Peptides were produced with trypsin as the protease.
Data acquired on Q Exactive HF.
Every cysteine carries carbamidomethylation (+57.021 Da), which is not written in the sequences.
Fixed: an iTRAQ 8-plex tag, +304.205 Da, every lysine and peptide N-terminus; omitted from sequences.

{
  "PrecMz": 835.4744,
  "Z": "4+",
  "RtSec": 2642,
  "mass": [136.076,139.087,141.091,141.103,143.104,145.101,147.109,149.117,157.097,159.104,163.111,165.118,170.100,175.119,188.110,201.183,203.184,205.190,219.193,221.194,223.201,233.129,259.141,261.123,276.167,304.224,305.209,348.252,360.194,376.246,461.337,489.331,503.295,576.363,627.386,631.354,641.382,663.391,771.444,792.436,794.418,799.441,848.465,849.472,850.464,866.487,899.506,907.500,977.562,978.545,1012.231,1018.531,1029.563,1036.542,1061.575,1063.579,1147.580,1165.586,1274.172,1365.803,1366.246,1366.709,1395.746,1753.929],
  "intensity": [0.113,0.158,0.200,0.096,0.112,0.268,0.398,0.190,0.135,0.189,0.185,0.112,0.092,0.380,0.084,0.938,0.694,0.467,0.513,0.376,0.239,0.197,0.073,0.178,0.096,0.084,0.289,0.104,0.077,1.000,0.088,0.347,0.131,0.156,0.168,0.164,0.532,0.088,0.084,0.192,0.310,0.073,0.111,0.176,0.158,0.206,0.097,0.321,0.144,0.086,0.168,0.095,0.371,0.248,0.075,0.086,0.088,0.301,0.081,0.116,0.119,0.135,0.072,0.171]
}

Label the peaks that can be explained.
y1 +R	175.119
y2 +T	276.167
y4 +NL	503.295
y5 +Q	631.354
y6 +Y	794.418
y7 +L	907.500
y8 +E	1036.542
y9 +E	1165.586
y10++ +K	799.441
y12++ +VT	899.506
y14++ +PY	1029.563
b1 +A	376.246
b2 +L	489.331
b3 +S	576.363
b4 +S	663.391
b5 +E	792.436
b6 +G	849.472
b7++ +K	641.382
b9++ +PY	771.444
y2-NH3	259.141
y8-H2O	1018.531
y9-H2O	1147.580
a1	348.252
a2	461.337
int(PY-CO)	233.129
int(PY)	261.123
int(PYV)	360.194
immonium Y	136.076

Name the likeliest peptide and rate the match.
ALSSEGKPYVTKEELYQNLTR
Confidence: very strong, 99%

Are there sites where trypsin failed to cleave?
After K12; 1 in total.